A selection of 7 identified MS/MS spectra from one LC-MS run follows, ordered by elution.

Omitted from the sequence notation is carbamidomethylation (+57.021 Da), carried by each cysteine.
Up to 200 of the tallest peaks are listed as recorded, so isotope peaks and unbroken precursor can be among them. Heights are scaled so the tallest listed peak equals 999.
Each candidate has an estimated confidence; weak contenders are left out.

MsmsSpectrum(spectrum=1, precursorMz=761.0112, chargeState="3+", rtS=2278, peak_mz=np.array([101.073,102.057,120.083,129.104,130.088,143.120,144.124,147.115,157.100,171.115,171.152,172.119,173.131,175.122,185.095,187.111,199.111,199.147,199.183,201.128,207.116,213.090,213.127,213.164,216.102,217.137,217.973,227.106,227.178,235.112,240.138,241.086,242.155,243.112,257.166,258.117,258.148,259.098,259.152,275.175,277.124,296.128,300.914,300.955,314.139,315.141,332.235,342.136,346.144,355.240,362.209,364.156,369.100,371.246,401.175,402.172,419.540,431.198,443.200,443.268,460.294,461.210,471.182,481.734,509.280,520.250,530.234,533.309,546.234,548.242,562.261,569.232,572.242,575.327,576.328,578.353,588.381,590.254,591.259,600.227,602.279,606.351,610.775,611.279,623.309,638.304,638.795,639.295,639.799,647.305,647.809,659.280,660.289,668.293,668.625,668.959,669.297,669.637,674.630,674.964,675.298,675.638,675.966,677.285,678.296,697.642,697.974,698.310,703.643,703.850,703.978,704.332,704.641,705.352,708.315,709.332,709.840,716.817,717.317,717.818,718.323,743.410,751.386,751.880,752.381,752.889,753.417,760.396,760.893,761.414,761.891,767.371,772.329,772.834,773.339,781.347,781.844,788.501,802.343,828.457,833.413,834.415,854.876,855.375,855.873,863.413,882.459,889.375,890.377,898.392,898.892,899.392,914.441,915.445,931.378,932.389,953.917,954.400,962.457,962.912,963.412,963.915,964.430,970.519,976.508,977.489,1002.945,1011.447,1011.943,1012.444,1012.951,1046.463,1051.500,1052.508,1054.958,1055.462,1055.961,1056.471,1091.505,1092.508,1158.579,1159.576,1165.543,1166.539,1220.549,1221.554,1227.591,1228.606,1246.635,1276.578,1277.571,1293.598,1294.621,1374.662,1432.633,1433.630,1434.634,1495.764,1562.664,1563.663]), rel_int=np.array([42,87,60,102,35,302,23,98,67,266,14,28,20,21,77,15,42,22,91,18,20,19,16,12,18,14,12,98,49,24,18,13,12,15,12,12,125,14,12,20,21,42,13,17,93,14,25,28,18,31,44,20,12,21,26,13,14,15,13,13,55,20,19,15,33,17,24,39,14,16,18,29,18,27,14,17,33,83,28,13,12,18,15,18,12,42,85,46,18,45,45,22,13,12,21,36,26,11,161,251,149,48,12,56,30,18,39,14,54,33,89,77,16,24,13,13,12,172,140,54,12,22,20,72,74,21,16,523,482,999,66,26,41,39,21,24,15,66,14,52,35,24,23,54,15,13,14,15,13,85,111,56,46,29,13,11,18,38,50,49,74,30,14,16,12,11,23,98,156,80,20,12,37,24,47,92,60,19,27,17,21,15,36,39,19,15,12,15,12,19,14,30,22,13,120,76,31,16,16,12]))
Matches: {"AVSPESFEPDEEEEEDQGKK via the M+2 peak": "99%"}
Cleavages seen: 16 of 19 | Source protein: Uncharacterized protein (CNY62_02430, A0A1D2K9N0) | Measured neutral mass: 2280.012 Da (M+2 peak)
Peak identities: imm Q (101.073); imm E (102.057); imm F (120.083); y1-H2O (129.104); y1-NH3 (130.088); a2 (143.120); a2 iso1 (144.124); y1 (147.115); b2 (171.115); b2 iso1 (172.119); b3-H2O (240.138); b3 (258.148); b3 iso1 (259.152); internal-SPE-H2O (296.128); internal-SPE (314.139); internal-SPE iso1 (315.141); y3 (332.235); internal-EPD (342.136); internal-ESF-H2O (346.144); internal-ESF (364.156); internal-SPES (401.175); y4-NH3 (443.268); y4 (460.294); internal-PESF (461.210); internal-EPDE (471.182); y8(2+) (481.734); y5 (575.327); y5 iso1 (576.328); internal-PESFE (590.254); internal-PESFE iso1 (591.259); internal-PDEEE (600.227); y10(2+) (610.775); y10(2+) iso1 (611.279); y11-H2O(2+) (659.280); y11(2+) (668.293); y17(3+) (674.630); y17(3+) iso1 (674.964); y17(3+) iso2 (675.298); y17(3+) iso3 (675.638); y18(3+) (703.643); y18(3+) iso1 (703.978); y12(2+) (716.817); y12(2+) iso1 (717.317); y12(2+) iso2 (717.818); y12(2+) iso3 (718.323); y13-H2O(2+) (772.329); y13-H2O(2+) iso1 (772.834); y13-H2O(2+) iso2 (773.339); y13(2+) (781.347); y13(2+) iso1 (781.844); y7 (833.413); y7 iso1 (834.415); y14(2+) (854.876); y14(2+) iso1 (855.375); y14(2+) iso2 (855.873); y15(2+) (898.392); y15(2+) iso1 (898.892); y15(2+) iso2 (899.392); y16-H2O(2+) (953.917); y16-NH3(2+) (954.400); y8 (962.457); y16(2+) (962.912); y16(2+) iso1 (963.412); y16(2+) iso2 (963.915); y17(2+) (1011.447); y17(2+) iso1 (1011.943); y17(2+) iso2 (1012.444); y17(2+) iso3 (1012.951); y18(2+) (1054.958); y18(2+) iso1 (1055.462); y18(2+) iso2 (1055.961); y18(2+) iso3 (1056.471); y9 (1091.505); y9 iso1 (1092.508); y10 (1220.549); y10 iso1 (1221.554); y12 (1432.633); y12 iso1 (1433.630); y12 iso2 (1434.634)

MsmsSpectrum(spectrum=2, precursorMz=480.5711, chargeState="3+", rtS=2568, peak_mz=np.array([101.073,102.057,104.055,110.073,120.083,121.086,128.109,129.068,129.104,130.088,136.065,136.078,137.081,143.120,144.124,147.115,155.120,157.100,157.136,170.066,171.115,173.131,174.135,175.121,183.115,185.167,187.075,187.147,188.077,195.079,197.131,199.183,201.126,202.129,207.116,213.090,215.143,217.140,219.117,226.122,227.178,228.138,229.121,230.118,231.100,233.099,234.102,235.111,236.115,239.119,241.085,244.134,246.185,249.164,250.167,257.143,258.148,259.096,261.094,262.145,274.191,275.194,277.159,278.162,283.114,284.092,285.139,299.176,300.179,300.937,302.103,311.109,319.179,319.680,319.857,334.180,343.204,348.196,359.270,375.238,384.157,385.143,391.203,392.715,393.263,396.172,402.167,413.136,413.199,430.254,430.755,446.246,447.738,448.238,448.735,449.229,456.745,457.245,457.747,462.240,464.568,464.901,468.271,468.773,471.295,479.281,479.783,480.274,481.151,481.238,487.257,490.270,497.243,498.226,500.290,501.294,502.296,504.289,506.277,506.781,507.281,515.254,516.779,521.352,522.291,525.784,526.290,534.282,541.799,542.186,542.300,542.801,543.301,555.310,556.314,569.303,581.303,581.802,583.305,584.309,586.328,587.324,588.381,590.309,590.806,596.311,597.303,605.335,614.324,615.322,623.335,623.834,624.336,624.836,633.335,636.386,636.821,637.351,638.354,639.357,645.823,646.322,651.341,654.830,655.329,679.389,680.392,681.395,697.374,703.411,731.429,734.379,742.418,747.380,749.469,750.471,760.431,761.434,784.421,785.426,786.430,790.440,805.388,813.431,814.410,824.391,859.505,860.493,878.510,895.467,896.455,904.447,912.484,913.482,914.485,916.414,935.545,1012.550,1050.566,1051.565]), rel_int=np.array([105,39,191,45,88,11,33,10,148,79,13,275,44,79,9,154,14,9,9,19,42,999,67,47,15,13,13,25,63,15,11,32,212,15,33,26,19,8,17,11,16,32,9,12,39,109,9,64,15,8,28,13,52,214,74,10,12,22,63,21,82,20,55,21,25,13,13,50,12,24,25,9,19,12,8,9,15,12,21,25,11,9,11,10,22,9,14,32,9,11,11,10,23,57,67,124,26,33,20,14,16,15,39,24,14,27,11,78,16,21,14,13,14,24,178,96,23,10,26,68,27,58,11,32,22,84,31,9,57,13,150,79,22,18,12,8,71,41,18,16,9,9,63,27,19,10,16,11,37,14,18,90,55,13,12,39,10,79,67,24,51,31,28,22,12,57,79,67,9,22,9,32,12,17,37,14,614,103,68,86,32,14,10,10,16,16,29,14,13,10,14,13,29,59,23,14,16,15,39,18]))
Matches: {"MEEN[Deamidated]GELDKFVK": "95%"}
Cleavages seen: 11 of 11 | Measured neutral mass: 1438.691 Da
Peak identities: imm E (102.057); imm M (104.055); imm F (120.083); imm F iso1 (121.086); y1-H2O (129.104); y1-NH3 (130.088); y1 (147.115); y3(2+) (197.131); a2 (233.099); a2 iso1 (234.102); y2 (246.185); b2 (261.094); y6(2+) (375.238); y7-H2O(2+) (430.755); y8(2+) (468.271); y8(2+) iso1 (468.773); y9-H2O(2+) (516.779); y4 (521.352); y9(2+) (525.784); y9(2+) iso1 (526.290); y10-H2O(2+) (581.303); y10-H2O(2+) iso1 (581.802); y10(2+) (590.309); y10(2+) iso1 (590.806); y5 (636.386); y11-H2O(2+) (645.823); y11-H2O(2+) iso1 (646.322); y11(2+) (654.830); y11(2+) iso1 (655.329); y6 (749.469); y6 iso1 (750.471); y7 (878.510); y9 (1050.566); y9 iso1 (1051.565)

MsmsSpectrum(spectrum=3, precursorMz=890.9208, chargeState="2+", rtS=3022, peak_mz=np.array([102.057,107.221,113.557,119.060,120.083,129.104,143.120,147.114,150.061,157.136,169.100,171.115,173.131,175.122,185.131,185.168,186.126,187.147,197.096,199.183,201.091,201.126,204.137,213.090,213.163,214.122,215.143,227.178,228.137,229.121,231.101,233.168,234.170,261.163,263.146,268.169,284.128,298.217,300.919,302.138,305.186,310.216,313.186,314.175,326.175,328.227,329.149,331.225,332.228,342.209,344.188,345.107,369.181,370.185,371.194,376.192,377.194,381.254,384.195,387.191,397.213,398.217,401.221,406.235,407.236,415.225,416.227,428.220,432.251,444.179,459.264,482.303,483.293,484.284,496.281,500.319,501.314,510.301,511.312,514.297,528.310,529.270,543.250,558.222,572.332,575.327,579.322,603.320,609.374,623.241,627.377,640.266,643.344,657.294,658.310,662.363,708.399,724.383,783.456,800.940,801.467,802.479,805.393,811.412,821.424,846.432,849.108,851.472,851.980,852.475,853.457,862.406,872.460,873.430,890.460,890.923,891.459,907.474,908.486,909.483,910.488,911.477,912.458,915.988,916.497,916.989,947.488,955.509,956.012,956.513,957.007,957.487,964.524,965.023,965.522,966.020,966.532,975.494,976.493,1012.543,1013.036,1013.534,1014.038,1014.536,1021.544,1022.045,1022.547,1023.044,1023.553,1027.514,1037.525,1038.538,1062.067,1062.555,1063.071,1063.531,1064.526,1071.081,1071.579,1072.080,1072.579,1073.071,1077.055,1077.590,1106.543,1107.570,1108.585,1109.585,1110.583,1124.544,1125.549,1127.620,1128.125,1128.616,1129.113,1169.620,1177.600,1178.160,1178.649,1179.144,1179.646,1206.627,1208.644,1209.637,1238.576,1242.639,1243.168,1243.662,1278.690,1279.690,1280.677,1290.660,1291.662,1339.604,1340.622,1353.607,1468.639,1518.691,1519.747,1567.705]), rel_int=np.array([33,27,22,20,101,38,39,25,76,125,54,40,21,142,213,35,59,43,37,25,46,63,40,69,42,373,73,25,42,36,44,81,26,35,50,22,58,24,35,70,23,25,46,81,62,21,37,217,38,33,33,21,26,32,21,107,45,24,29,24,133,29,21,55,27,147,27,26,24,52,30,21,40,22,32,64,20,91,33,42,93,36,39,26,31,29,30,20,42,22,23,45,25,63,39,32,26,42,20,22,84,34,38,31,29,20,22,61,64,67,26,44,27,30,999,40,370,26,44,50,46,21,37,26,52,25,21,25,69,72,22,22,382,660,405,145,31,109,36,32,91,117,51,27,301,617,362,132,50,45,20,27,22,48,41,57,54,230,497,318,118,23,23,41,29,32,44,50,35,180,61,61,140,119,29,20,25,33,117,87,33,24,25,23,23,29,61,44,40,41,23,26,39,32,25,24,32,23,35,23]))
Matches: {"VNVDDNPDTSKEFGIM": "90%"}
Cleavages seen: 10 of 15 | Source protein: Thioredoxin (trxA, A0A1D2K295) | Measured neutral mass: 1779.827 Da
Peak identities: imm E (102.057); imm F (120.083); y1 (150.061); a2 (186.126); b2-NH3 (197.096); b2 (214.122); y2 (263.146); b3 (313.186); b4 (428.220); b5 (543.250); b6-NH3 (640.266); b6 (657.294); y6 (724.383); y7 (811.412); precursor(2+) (890.923); y8 (912.458); y10-H2O (1106.543); y10 (1124.544); y10 iso1 (1125.549); y11 (1238.576); y12 (1353.607); y13 (1468.639); b14 (1518.691); y14 (1567.705)

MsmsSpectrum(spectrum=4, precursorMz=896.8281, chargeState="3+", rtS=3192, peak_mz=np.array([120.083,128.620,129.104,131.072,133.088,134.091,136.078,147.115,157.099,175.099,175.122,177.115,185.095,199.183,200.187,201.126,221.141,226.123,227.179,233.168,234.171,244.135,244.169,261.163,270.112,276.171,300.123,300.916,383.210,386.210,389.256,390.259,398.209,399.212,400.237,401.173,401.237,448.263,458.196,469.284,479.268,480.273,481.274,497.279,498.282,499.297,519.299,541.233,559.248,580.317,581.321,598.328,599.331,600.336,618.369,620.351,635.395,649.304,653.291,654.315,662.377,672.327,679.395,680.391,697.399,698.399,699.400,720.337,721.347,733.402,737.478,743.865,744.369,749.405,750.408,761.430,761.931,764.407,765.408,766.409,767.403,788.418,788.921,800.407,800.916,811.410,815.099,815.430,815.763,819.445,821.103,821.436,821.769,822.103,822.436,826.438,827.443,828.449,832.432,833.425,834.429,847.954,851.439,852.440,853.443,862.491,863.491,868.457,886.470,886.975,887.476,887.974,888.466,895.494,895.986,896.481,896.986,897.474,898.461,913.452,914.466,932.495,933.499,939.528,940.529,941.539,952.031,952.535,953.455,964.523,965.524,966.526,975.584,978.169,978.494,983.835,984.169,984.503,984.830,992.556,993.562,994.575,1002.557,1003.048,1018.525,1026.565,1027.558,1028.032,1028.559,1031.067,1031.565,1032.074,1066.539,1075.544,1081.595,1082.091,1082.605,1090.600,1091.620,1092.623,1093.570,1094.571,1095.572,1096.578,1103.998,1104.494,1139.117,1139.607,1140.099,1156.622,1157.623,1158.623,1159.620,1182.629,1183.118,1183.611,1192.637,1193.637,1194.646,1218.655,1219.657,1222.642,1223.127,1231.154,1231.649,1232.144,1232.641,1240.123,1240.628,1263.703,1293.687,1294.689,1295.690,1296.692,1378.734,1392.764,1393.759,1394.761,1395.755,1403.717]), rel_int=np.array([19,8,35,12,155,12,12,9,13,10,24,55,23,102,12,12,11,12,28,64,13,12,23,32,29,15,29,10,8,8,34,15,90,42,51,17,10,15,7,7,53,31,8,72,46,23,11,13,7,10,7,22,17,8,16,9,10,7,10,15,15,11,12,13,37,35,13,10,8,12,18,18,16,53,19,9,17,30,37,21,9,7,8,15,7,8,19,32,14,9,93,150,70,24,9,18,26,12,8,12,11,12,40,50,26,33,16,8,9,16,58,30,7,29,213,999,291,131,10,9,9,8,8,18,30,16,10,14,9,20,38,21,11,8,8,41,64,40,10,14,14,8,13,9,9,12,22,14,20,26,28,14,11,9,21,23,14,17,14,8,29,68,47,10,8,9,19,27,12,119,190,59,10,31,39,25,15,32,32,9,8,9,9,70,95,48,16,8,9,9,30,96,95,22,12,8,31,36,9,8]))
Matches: {"LIPSDTGTITLNNEKDIISYVPQR via the M+1 peak": "99%"}
Cleavages seen: 15 of 23 | Measured neutral mass: 2687.462 Da (M+1 peak)
Peak identities: imm Y (136.078); y1 (175.122); a2 (199.183); a2 iso1 (200.187); b2 (227.179); y3-NH3 (383.210); y3 (400.237); y3 iso1 (401.237); y5 (662.377); y6 (749.405); y6 iso1 (750.408); y13(2+) (788.418); y13(2+) iso1 (788.921); y22(3+) (821.103); y22(3+) iso1 (821.436); y22(3+) iso2 (821.769); y22(3+) iso3 (822.103); b16-H2O(2+) (847.954); y7 (862.491); y7 iso1 (863.491); y15-NH3(2+) (886.975); y15-NH3(2+) iso1 (887.476); y15-NH3(2+) iso2 (887.974); y16(2+) (952.031); y16(2+) iso1 (952.535); y8 (975.584); y17(2+) (1002.557); y18(2+) (1031.067); y18(2+) iso1 (1031.565); y18(2+) iso2 (1032.074); y19(2+) (1081.595); y19(2+) iso1 (1082.091); y9 (1090.600); y20(2+) (1139.117); y21(2+) (1182.629); y22-NH3(2+) (1222.642); y22(2+) (1231.154); y22(2+) iso1 (1231.649); y22(2+) iso2 (1232.144); y22(2+) iso3 (1232.641)

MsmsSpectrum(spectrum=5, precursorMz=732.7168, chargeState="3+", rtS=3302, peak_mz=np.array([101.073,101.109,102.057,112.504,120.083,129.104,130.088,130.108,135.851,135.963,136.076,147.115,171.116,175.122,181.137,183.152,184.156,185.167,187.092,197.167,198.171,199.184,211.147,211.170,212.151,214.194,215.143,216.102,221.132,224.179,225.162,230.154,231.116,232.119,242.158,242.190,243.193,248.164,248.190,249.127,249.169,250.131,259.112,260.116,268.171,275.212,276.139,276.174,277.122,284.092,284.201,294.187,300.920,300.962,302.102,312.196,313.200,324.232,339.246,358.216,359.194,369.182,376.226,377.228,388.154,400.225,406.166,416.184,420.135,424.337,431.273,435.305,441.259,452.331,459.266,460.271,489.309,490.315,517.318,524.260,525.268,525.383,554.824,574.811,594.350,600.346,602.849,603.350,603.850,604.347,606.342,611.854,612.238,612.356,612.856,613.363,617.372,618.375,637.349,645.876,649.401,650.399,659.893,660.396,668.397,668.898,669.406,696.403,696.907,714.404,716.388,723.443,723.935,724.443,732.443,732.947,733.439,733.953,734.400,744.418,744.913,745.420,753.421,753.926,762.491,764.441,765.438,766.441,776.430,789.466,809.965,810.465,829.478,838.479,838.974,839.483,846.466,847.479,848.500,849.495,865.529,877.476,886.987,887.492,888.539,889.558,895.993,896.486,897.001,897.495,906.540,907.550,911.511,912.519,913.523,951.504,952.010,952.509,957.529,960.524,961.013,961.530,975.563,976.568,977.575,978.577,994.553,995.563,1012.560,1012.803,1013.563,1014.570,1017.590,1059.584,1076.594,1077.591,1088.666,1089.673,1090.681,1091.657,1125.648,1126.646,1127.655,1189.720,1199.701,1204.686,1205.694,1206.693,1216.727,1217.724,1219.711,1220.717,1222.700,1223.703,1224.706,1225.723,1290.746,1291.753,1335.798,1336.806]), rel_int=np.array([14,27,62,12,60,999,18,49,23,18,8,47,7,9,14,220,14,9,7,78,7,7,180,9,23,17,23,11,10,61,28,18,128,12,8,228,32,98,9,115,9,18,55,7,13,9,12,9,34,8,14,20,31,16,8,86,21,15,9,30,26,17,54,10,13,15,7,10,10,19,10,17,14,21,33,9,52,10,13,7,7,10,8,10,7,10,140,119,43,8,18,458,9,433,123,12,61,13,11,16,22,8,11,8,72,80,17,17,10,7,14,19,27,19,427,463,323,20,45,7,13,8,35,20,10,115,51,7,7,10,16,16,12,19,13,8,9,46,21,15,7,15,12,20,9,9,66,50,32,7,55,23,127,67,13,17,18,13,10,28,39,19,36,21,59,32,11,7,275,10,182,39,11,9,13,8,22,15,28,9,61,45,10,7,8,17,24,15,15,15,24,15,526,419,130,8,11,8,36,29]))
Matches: {"EFEN[Deamidated]GLNTAEIAGSISSSLKK": "90%"}
Cleavages seen: 14 of 20 | Source protein: Threonine--tRNA ligase (thrS, A0A2X0S0J4) | Measured neutral mass: 2195.129 Da
Peak identities: imm K (101.109); a1 (102.057); imm F (120.083); y1-H2O (129.104); y1-NH3 (130.088); y1-H2O iso1 (130.108); y1 (147.115); a2 (249.127); a2 iso1 (250.131); b2-H2O (259.112); b2-H2O iso1 (260.116); y2 (275.212); b2 (277.122); b3-H2O (388.154); b3 (406.166); y13(2+) (645.876); y6 (649.401); y6 iso1 (650.399); y14(2+) (696.403); y14(2+) iso1 (696.907); y15-H2O(2+) (744.418); y15-NH3(2+) (744.913); y15-NH3(2+) iso1 (745.420); y15(2+) (753.421); y15(2+) iso1 (753.926); y7 (762.491); y16(2+) (809.965); y16(2+) iso1 (810.465); y17-H2O(2+) (829.478); y17(2+) (838.479); y17(2+) iso1 (838.974); y17(2+) iso2 (839.483); y18-H2O(2+) (886.987); y18-H2O(2+) iso1 (887.492); y18(2+) (895.993); y9 (906.540); y9 iso1 (907.550); y19-H2O(2+) (951.504); y19-H2O(2+) iso1 (952.010); y19-H2O(2+) iso2 (952.509); y10 (977.575); y10 iso1 (978.577); y12 (1219.711); y12 iso1 (1220.717); y13 (1290.746); y13 iso1 (1291.753)

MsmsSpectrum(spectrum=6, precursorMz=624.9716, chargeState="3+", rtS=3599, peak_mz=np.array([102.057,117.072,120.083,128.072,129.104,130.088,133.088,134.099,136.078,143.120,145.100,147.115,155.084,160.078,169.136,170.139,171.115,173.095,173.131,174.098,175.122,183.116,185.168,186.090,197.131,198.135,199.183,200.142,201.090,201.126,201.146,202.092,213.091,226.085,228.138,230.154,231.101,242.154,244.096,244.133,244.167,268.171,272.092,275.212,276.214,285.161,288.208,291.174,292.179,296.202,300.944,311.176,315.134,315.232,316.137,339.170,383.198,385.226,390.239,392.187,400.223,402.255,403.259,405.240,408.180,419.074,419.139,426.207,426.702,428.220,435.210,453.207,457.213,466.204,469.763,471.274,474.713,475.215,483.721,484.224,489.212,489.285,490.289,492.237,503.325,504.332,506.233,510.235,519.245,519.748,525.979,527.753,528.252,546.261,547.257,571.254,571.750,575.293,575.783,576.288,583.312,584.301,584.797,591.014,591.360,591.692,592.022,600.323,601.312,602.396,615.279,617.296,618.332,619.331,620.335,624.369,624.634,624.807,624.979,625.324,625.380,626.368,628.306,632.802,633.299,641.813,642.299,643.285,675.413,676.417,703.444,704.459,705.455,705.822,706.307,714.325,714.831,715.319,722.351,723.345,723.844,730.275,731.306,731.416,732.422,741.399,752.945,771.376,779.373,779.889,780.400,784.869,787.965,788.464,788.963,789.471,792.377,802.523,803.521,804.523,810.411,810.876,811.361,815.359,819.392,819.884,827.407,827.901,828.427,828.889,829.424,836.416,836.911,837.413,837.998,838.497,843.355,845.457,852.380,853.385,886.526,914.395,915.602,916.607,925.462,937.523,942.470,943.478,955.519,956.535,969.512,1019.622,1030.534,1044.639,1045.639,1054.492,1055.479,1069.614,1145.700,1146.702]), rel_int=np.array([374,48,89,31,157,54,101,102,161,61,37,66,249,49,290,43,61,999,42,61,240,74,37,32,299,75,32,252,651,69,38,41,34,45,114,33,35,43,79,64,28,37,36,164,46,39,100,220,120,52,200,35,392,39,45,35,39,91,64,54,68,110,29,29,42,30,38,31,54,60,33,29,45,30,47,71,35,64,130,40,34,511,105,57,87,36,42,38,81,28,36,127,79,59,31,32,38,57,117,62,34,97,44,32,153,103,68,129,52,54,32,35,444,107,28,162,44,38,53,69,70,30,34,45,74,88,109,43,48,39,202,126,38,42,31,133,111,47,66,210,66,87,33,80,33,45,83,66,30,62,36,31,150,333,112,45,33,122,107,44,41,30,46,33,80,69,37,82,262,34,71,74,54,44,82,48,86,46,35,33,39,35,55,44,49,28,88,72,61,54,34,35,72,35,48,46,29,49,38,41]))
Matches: {"AENLYDIANNLESNLR with an aluminium ion in place of three protons (+23.958 Da) (unlocalised)": "90%"}
Source protein: UPF0342 protein BTBSAS_90085 (yheA, A0A1D2L2L8) | Measured neutral mass: 1871.893 Da
Peak identities: imm E (102.057); imm Y (136.078); a2 (173.095); a2 iso1 (174.098); y1 (175.122); internal-AN (186.090); internal-NL-CO (200.142); b2 (201.090); internal-NL-CO iso1 (201.146); b2 iso1 (202.092); internal-EN-H2O (226.085); internal-NL (228.138); internal-EN (244.096); y2 (288.208); b3 (315.134); b3 iso1 (316.137); y3-NH3 (385.226); a4 (400.223); y3 (402.255); y3 iso1 (403.259); b4 (428.220); y4-H2O (471.274); y4 (489.285); y4 iso1 (490.289); y5-H2O (600.323); y5 (618.332); y5 iso1 (619.331); y5 iso2 (620.335); y11-H2O(2+) (632.802); y11-NH3(2+) (633.299); y11(2+) (641.813); y12(2+) (723.345); y12(2+) iso1 (723.844); b6 (730.275); y6 (731.416); y6 iso1 (732.422); y13-NH3(2+) (771.376); y13(2+) (779.889); a7 (815.359); y14-H2O(2+) (827.901); y7-NH3 (828.427); y7-NH3 iso1 (829.424); b7 (843.355); y7 (845.457); b8 (914.395); y8-NH3 (942.470); y8-NH3 iso1 (943.478); y9 (1030.534)

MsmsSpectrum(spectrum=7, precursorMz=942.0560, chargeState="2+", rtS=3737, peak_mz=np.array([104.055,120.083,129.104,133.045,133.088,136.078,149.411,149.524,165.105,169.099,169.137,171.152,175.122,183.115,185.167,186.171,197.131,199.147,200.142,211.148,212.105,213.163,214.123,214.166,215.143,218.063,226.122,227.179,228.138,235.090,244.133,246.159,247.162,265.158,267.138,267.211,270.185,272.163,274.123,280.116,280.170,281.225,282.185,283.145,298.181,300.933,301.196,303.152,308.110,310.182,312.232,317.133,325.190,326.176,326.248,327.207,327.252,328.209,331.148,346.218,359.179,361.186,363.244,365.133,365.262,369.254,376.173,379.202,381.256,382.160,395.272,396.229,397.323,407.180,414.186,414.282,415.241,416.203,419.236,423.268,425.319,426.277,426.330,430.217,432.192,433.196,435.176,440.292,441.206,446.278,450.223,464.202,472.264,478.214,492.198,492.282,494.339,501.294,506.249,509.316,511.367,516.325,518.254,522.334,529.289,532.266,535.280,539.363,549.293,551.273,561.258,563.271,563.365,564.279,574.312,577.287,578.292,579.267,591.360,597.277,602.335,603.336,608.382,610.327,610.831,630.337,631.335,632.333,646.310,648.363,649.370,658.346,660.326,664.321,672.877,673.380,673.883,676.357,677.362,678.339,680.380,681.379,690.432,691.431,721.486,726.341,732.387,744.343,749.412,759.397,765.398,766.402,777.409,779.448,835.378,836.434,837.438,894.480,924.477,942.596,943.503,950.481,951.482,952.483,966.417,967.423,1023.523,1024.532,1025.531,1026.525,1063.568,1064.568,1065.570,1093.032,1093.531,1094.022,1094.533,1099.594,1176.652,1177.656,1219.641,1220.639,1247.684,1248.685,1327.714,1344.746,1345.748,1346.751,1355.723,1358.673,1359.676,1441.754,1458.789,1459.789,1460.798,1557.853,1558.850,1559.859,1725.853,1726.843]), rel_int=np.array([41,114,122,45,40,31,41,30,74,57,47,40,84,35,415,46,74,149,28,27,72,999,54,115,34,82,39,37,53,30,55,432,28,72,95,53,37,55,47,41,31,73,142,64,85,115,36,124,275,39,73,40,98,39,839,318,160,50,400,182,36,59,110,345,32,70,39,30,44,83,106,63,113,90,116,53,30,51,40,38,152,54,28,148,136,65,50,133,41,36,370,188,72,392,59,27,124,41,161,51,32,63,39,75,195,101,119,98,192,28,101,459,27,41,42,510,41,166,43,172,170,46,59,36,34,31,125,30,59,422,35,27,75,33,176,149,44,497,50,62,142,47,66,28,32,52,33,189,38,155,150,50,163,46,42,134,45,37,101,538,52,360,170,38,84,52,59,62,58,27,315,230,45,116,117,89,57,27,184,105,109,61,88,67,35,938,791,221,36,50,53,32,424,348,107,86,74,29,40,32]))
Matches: {"LVLVNPALLNAYGLADAR": "99%"}
Cleavages seen: 14 of 17 | Measured neutral mass: 1882.097 Da
Peak identities: imm Y (136.078); y1 (175.122); a2 (185.167); a2 iso1 (186.171); b2 (213.163); b2 iso1 (214.166); y2 (246.159); y2 iso1 (247.162); internal-PAL (282.185); internal-NPA (283.145); internal-VLV (312.232); b3 (326.248); internal-LVN (327.207); b3 iso1 (327.252); internal-LVN iso1 (328.209); y3 (361.186); internal-PALL (395.272); internal-NPAL (396.229); a4 (397.323); b4 (425.319); internal-VLVN (426.277); internal-PALLN (509.316); a5 (511.367); b5-NH3 (522.334); b5 (539.363); y6 (602.335); y6 iso1 (603.336); y13(2+) (672.877); y13(2+) iso1 (673.380); y13(2+) iso2 (673.883); b7-NH3 (690.432); b7-NH3 iso1 (691.431); y7 (765.398); y7 iso1 (766.402); y8 (836.434); y8 iso1 (837.438); y9 (950.481); y9 iso1 (951.482); y9 iso2 (952.483); y10 (1063.568); y10 iso1 (1064.568); y10 iso2 (1065.570); y11 (1176.652); y11 iso1 (1177.656); y12 (1247.684); y12 iso1 (1248.685); y13-NH3 (1327.714); y13 (1344.746); y13 iso1 (1345.748); y13 iso2 (1346.751); y14-NH3 (1441.754); y14 (1458.789); y14 iso1 (1459.789); y14 iso2 (1460.798); y15 (1557.853); y15 iso1 (1558.850); y15 iso2 (1559.859)

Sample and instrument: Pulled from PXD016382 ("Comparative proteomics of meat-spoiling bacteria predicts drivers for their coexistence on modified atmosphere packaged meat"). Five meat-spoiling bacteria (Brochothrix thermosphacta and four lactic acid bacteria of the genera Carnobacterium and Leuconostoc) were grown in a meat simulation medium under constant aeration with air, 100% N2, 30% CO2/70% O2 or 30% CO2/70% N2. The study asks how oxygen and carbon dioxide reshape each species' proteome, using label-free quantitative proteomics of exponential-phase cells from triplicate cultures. Recorded for this sample: material: bacterial cells; medium: meat simulation medium; time: exponential growth phase. For digestion, trypsin was used. MS/MS on Q Exactive HF-X, fragmentation by HCD.